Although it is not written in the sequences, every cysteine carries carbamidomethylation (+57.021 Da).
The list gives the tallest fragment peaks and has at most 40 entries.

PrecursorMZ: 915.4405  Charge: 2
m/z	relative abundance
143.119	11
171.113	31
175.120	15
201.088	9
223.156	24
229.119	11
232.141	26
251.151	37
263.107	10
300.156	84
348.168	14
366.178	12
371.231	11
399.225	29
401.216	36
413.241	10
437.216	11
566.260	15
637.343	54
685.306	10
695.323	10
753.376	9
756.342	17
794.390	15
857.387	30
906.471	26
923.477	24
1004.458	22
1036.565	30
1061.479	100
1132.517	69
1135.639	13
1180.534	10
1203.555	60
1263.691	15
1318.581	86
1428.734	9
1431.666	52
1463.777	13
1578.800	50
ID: VAEVLDAAGFTANSHDGR [almost certain, 99%]
Monoisotopic mass: 1828.8704 Da | Precursor error: -2.2 ppm | Cleavages seen: 13 of 17 | Source protein: NAD-specific glutamate dehydrogenase (gdhB2, A0ABY3Z564) | Residues: 391-408 | Species: Streptomyces rimosus | Precursor neutral mass: 1828.866 Da
Labelled peaks:
m/z 143.12: a2
m/z 171.11: b2
m/z 175.12: y1
m/z 201.09: int AE
m/z 229.12: int EV
m/z 232.14: y2
m/z 300.16: b3
m/z 371.23: a4
m/z 399.23: b4
m/z 413.24: int AEVL
m/z 685.31: y6
m/z 756.34: y7
m/z 857.39: y8
m/z 1004.46: y9
m/z 1061.48: y10
m/z 1132.52: y11
m/z 1203.56: y12
m/z 1318.58: y13
m/z 1431.67: y14

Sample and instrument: This one is from Streptomyces rimosus subsp. rimosus. The enzyme used for digestion was trypsin. MS/MS acquired on Q Exactive HF. The software merged each recognised isotope cluster into one peak at charge 1.